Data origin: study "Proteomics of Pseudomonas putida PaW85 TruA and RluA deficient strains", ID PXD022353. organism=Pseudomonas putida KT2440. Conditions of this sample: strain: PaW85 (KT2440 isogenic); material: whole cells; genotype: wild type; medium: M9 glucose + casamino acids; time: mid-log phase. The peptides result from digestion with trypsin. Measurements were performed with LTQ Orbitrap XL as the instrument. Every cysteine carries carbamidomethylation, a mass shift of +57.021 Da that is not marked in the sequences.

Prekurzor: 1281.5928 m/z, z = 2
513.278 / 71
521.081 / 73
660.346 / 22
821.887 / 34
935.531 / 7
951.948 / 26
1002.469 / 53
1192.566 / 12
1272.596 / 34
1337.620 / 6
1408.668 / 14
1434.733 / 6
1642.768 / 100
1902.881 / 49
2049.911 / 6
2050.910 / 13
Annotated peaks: y5 (513.278), y6 +F (660.346), y11 (1337.620), y12 +A (1408.668), y14 +PH (1642.768), y14^2 (821.887), y16^2 +PY (951.948), y17^2 +T (1002.469), b16 (1902.881), b17 +F (2049.911), y10-NH3 (1192.566), precursor-H2O^2 (1272.596), b17 13C (2050.910)
Interpretation: VTGWDTPYPHAQEWAYFPGPSR
Match confidence: highly likely
Next best: -
Modified residues: none
Monoisotopic mass: 2561.1764 Da
Mass error: -2.1 ppm
Matched intensity: 84%
Bonds covered: 7 of 21
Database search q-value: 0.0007
Residues whose order the peaks leave open: V1-D5, P7-Y8, P9-H10, Q12-Y16, P18-R22